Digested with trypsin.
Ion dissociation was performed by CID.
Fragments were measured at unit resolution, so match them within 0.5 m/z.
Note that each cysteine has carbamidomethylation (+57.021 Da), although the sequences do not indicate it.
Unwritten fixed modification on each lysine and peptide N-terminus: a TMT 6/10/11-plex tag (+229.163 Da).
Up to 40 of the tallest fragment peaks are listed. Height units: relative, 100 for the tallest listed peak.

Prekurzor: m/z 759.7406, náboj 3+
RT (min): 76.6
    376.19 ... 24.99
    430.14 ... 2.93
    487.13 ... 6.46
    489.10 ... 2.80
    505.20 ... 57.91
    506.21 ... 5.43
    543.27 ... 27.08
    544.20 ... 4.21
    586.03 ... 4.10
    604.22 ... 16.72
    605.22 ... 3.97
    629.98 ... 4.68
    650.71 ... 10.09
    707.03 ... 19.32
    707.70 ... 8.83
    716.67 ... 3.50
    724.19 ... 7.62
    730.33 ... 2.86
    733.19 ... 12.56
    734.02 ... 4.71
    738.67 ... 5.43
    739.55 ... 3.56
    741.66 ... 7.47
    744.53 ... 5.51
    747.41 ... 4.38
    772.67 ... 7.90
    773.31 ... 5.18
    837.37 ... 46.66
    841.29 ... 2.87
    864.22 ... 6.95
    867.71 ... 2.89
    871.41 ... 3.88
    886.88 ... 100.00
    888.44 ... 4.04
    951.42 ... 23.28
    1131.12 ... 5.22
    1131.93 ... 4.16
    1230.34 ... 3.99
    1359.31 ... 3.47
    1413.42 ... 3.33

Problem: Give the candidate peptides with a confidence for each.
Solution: {"SLLPNSSQDELMEVEK": "99%"}

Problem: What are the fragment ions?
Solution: y1 376.19; b2 430.14; y2-H2O 487.13; y6++ 489.10; y2 505.20; y2 isotope 506.21; b3 543.27; b3 isotope 544.20; y3 604.22; y3 isotope 605.22; b10++ 650.71; b11++ 707.03; y4 733.19; y4 isotope 734.02; b13++ 837.37; b6 841.29; y5 864.22; y13++ 867.71; b14++ 886.88; b15++ 951.42